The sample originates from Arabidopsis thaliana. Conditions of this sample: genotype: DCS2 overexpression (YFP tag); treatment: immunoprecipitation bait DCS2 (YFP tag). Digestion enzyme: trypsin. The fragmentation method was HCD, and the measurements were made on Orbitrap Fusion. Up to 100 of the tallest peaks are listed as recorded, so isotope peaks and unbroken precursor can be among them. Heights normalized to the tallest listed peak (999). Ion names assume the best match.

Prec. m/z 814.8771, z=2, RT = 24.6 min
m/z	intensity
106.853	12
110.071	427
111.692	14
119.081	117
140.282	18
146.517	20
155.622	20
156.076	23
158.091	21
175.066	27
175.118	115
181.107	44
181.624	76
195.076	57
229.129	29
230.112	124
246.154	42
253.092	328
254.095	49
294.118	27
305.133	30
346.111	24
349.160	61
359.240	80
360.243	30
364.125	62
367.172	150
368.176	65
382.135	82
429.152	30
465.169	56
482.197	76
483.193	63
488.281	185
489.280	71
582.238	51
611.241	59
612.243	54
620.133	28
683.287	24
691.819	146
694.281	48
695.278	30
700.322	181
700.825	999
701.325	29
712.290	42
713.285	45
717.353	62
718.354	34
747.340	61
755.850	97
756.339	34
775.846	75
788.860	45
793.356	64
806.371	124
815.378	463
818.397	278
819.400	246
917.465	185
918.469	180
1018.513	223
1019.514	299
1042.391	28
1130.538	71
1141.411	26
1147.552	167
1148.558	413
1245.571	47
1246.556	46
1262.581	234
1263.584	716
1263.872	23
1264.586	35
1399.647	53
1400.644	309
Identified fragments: 110.071 H immonium, 158.091 y1-NH3+, 175.118 y1+, 229.129 y2-NH3+, 230.112 b2+, 246.154 y2+, 253.092 int. HD, 254.095 int. HD 13C, 349.160 b3-H2O+, 359.240 y3+, 360.243 y3+ 13C, 364.125 int. HDE-H2O, 367.172 b3+, 368.176 b3+ 13C, 382.135 int. HDE, 465.169 b4-NH3+, 482.197 b4+, 488.281 y4+, 489.280 y4+ 13C, 611.241 b5+, 694.281 b6-H2O+, 695.278 b6-H2O+ 13C, 700.322 y12++, 712.290 b6+, 717.353 y6+, 718.354 y6+ 13C, 806.371 prec-NH3++, 818.397 y7+, 819.400 y7+ 13C, 917.465 y8+, 918.469 y8+ 13C, 1018.513 y9+, 1130.538 y10-NH3+, 1147.552 y10+, 1262.581 y11+, 1399.647 y12+
Match: TQHDETVTNDEIAR
Assignment confidence: 0.99
Could also be: -
Molecular formula: C65H105N21O28 | Precursor error: -2.5 ppm | Backbone bonds with an ion: 11 of 13 | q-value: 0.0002 | Residues whose order the peaks leave open: T1-Q2, N9-D10